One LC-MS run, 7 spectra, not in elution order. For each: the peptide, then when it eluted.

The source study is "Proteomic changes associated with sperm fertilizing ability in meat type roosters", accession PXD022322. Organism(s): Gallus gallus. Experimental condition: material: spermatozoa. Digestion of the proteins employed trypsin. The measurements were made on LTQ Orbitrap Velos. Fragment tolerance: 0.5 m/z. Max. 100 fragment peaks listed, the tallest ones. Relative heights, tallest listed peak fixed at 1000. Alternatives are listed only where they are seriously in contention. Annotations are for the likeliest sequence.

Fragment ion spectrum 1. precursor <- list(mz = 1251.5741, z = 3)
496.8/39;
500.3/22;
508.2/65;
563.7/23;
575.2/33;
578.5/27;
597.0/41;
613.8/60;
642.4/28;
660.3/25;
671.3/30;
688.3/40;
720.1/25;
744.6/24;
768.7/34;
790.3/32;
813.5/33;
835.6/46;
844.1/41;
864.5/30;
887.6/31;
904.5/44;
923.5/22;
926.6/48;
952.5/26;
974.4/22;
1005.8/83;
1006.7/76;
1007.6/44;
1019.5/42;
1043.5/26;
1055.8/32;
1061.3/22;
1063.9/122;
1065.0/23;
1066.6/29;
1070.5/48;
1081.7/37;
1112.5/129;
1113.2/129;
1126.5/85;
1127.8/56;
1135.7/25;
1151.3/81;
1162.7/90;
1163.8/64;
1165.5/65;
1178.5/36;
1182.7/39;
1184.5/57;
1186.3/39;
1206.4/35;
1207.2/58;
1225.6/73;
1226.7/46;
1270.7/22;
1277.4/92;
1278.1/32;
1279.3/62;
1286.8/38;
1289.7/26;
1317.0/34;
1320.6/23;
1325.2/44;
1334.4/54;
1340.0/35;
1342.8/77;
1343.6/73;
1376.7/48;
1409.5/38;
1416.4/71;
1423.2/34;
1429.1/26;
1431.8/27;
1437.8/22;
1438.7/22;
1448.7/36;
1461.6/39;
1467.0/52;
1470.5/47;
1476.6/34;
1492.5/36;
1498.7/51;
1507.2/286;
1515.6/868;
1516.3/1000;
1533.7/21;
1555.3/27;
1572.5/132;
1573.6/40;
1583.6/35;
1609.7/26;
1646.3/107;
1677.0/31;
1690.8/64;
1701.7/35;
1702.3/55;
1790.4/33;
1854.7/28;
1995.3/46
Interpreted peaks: [(813.5, "y6"), (926.6, "y7"), (1005.8, "y18++"), (1063.9, "y19++ or b19-H2O++"), (1112.5, "y20++"), (1126.5, "y9"), (1162.7, "y21++"), (1182.7, "b10"), (1225.6, "y10"), (1226.7, "y10 13C"), (1277.4, "y23-H2O++ or y23-NH3++"), (1416.4, "y25++"), (1437.8, "y12"), (1438.7, "y12 13C"), (1515.6, "y27++")]
Rank 1: STM(ox)QM(ox)LPTFIC(cam)STPDGTENGDVLVAELC(cam)QNHVR, probability 99%
RT: 76.5 min

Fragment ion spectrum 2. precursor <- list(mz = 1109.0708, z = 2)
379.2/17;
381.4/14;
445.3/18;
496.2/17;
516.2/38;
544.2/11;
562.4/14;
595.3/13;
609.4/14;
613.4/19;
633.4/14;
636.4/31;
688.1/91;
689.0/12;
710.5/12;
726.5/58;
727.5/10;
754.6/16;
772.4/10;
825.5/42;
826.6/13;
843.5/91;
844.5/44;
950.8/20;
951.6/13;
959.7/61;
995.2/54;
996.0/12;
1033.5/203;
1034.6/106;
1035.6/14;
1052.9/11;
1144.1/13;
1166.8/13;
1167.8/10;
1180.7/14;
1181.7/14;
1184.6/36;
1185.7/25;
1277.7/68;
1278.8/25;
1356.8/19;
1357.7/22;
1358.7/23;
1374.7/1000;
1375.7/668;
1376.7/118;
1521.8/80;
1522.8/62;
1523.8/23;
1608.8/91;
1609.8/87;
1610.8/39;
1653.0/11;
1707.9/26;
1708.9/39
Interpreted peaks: [(379.2, "b4-H2O"), (636.4, "y5"), (688.1, "y12++"), (825.5, "b8-H2O"), (826.6, "b8-H2O 13C"), (843.5, "b8"), (844.5, "b8 13C"), (959.7, "y17++"), (995.2, "y18++"), (1033.5, "y9"), (1034.6, "y9 13C"), (1184.6, "b11"), (1185.7, "b11 13C"), (1277.7, "y11"), (1278.8, "y11 13C"), (1357.7, "y12-NH3"), (1358.7, "y12-NH3 13C"), (1374.7, "y12"), (1375.7, "y12 13C"), (1521.8, "y13"), (1522.8, "y13 13C"), (1608.8, "y14"), (1609.8, "y14 13C"), (1707.9, "y15")]
Rank 1: LDAPIVSFPPFPGNEANYLR, probability 99%
RT: 87.8 min

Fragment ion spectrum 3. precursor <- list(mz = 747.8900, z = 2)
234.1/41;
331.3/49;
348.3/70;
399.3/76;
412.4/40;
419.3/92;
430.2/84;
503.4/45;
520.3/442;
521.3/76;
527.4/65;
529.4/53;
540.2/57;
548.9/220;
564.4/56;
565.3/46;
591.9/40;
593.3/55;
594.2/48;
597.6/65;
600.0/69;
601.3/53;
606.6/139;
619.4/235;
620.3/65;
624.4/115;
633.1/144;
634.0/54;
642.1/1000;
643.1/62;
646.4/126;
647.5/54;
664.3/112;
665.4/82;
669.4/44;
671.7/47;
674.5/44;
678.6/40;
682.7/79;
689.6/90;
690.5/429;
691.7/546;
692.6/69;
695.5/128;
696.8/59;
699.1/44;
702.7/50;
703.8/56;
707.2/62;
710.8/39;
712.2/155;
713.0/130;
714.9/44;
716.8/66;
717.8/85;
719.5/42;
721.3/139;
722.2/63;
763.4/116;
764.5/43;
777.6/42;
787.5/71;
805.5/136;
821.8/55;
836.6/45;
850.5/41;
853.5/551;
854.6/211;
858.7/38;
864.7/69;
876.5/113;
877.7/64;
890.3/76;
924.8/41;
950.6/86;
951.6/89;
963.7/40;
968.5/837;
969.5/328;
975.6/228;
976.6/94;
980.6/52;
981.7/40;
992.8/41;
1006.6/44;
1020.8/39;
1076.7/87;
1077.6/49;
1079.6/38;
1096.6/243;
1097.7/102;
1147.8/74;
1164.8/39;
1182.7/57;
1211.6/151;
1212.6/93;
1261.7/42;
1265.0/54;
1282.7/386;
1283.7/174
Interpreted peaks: [(234.1, "y2"), (331.3, "y3-NH3"), (348.3, "y3"), (399.3, "b4"), (419.3, "y4"), (503.4, "y5-NH3"), (520.3, "y5"), (521.3, "y5 13C"), (527.4, "b5"), (548.9, "y10++"), (606.6, "y11++"), (619.4, "y6"), (620.3, "y6 13C"), (624.4, "b6-H2O"), (642.1, "y12++"), (690.5, "y7"), (691.7, "y13++"), (787.5, "b7-H2O"), (805.5, "b7"), (853.5, "y8"), (854.6, "y8 13C"), (876.5, "b8"), (877.7, "b8 13C"), (950.6, "y9-H2O"), (968.5, "y9"), (969.5, "y9 13C"), (975.6, "b9"), (976.6, "b9 13C"), (1076.7, "b10"), (1077.6, "b10 13C"), (1079.6, "y10-NH3"), (1096.6, "y10"), (1097.7, "y10 13C"), (1147.8, "b11"), (1211.6, "y11"), (1212.6, "y11 13C"), (1261.7, "b12"), (1282.7, "y12"), (1283.7, "y12 13C")]
Rank 1: IVADKDYAVTANSK, probability 99%
RT: 25.5 min

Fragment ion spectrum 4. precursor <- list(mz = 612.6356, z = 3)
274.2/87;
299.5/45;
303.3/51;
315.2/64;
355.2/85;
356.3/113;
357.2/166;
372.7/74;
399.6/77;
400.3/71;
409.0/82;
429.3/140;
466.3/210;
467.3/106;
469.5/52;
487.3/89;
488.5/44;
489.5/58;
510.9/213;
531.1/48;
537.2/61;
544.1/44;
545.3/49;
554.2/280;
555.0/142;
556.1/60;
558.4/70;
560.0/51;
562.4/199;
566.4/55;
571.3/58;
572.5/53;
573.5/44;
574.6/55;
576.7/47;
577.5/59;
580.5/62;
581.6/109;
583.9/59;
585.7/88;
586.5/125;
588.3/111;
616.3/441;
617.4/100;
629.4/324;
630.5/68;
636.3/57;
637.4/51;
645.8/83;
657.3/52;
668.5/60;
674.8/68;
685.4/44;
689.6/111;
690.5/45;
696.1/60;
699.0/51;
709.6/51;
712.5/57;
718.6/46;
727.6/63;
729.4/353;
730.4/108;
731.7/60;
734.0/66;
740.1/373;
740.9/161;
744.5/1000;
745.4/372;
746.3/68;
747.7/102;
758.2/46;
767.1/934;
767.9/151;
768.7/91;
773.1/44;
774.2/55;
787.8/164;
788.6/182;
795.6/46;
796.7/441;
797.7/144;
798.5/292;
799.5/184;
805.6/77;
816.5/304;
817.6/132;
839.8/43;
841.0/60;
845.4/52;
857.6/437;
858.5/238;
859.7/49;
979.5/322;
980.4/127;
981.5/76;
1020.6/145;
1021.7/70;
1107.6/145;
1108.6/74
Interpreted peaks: [(303.3, "y2"), (356.3, "b7-H2O++"), (400.3, "b4"), (409.0, "b8++"), (429.3, "y6++"), (466.3, "y3"), (487.3, "b5"), (510.9, "y7++"), (554.2, "y8++"), (588.3, "a6"), (616.3, "b6"), (617.4, "b6 13C"), (629.4, "y4"), (630.5, "y4 13C"), (729.4, "b7"), (730.4, "b7 13C"), (744.5, "y5"), (745.4, "y5 13C"), (747.7, "y12++"), (798.5, "b8-H2O"), (799.5, "b8-H2O 13C"), (816.5, "b8"), (817.6, "b8 13C"), (857.6, "y6"), (858.5, "y6 13C"), (979.5, "b9"), (980.4, "b9 13C"), (1020.6, "y7"), (1021.7, "y7 13C"), (1107.6, "y8"), (1108.6, "y8 13C")]
Rank 1: RADGSEISYIDYYKR, probability 99%
RT: 41.0 min

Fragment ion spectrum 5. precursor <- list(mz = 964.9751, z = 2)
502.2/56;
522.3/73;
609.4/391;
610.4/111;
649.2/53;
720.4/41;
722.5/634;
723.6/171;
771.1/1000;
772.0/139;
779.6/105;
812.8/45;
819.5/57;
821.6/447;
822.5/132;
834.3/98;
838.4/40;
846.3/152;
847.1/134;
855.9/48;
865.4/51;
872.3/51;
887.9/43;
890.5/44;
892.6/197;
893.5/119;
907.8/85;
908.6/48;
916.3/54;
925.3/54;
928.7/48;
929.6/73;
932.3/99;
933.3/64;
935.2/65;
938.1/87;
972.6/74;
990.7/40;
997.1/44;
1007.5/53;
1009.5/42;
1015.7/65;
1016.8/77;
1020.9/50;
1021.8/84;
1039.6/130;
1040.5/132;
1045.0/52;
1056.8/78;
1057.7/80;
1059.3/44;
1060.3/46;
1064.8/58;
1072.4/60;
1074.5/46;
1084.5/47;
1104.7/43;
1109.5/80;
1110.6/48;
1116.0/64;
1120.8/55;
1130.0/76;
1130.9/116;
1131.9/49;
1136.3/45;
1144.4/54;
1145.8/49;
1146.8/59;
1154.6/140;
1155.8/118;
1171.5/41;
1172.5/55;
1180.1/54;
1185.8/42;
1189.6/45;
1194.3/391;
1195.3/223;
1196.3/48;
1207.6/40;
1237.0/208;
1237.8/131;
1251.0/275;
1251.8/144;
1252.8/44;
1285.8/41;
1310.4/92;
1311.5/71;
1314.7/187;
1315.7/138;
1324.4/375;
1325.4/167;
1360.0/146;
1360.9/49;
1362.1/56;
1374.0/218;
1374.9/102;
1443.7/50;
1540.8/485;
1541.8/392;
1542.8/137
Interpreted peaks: [(522.3, "y4"), (609.4, "y5"), (610.4, "y5 13C"), (722.5, "y6"), (723.6, "y6 13C"), (771.1, "y13++"), (821.6, "y7"), (822.5, "y7 13C"), (890.5, "b8"), (892.6, "y8"), (893.5, "y8 13C"), (1039.6, "y9"), (1154.6, "y10"), (1155.8, "y10 13C"), (1189.6, "b11-H2O"), (1207.6, "b11"), (1314.7, "y11"), (1315.7, "y11 13C"), (1443.7, "y12"), (1540.8, "y13"), (1541.8, "y13 13C")]
Rank 1: ISSTPEC(cam)DFAVISSFIR, probability 99%
RT: 89.5 min

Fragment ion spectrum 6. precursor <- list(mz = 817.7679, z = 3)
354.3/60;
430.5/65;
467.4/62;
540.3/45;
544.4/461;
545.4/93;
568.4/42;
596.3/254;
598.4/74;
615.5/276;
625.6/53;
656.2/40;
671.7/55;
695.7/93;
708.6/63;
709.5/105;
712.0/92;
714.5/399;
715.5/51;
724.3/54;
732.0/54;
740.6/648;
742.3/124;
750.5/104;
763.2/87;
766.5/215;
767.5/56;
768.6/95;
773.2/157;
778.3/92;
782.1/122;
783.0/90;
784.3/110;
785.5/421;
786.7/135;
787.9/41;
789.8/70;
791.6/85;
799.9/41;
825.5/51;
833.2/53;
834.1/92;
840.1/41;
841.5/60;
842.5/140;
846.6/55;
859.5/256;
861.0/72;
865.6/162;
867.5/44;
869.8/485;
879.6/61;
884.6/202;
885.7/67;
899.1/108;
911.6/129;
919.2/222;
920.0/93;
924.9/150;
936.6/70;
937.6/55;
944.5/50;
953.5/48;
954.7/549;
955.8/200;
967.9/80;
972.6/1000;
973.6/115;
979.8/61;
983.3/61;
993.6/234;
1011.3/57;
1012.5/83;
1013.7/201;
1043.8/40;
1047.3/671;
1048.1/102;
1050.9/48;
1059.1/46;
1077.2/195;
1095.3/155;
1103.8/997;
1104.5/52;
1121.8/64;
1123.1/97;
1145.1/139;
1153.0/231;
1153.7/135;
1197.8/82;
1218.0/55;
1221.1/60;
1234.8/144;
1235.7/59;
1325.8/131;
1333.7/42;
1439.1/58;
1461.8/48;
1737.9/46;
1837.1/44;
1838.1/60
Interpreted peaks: [(544.4, "y5"), (545.4, "y5 13C"), (598.4, "y6-NH3"), (615.5, "y6"), (714.5, "y7"), (715.5, "y7 13C"), (740.6, "y16++"), (742.3, "b7-H2O"), (768.6, "y8-NH3"), (784.3, "b16++"), (785.5, "y8"), (786.7, "y8 13C"), (834.1, "b17++"), (841.5, "b8-H2O"), (842.5, "b8-NH3"), (846.6, "y18++"), (859.5, "b8"), (869.8, "b18++"), (884.6, "y9"), (885.7, "y9 13C"), (919.2, "b19++"), (944.5, "a9"), (954.7, "b20++"), (972.6, "b9"), (973.6, "b9 13C"), (1012.5, "y21++"), (1013.7, "y10"), (1047.3, "b22++"), (1077.2, "y22++"), (1103.8, "b23++"), (1197.8, "y12"), (1325.8, "y14 or b14"), (1737.9, "b18"), (1837.1, "b19"), (1838.1, "b19 13C")]
Rank 1: NAIEDGC(cam)VIPGAGALEVAVANALVK, probability 99%
RT: 99.3 min

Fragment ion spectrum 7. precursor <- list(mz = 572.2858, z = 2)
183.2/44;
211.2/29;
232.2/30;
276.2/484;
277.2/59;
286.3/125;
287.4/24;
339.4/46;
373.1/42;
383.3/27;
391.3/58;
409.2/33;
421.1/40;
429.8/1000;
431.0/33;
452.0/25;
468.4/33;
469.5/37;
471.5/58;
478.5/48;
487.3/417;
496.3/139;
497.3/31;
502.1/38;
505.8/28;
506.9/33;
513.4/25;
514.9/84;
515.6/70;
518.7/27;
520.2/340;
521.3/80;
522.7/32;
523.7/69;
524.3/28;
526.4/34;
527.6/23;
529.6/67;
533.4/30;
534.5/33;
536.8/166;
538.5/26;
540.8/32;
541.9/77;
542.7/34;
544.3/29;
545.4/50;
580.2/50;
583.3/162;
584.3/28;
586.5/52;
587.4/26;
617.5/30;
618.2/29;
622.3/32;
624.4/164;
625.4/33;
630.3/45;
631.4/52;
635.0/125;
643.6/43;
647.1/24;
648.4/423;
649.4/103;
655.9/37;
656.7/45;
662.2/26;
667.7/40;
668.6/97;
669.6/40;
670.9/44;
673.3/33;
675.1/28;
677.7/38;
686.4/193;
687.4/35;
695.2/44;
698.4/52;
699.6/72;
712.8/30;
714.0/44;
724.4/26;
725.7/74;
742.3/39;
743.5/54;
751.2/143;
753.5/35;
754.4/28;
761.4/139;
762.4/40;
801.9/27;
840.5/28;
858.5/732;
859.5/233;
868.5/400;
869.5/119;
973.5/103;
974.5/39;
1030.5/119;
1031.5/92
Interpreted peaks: [(276.2, "y2"), (286.3, "b3"), (383.3, "b4"), (391.3, "y3"), (429.8, "y7++"), (487.3, "y8++"), (496.3, "b5"), (497.3, "b5 13C"), (520.2, "y4"), (521.3, "y4 13C"), (624.4, "b6"), (625.4, "b6 13C"), (630.3, "y5-H2O"), (648.4, "y5"), (649.4, "y5 13C"), (753.5, "b7"), (761.4, "y6"), (762.4, "y6 13C"), (858.5, "y7"), (859.5, "y7 13C"), (868.5, "b8"), (869.5, "b8 13C"), (973.5, "y8"), (974.5, "y8 13C"), (1030.5, "y9"), (1031.5, "y9 13C")]
Rank 1: IGDPLQEDTR, probability 99%
RT: 36.2 min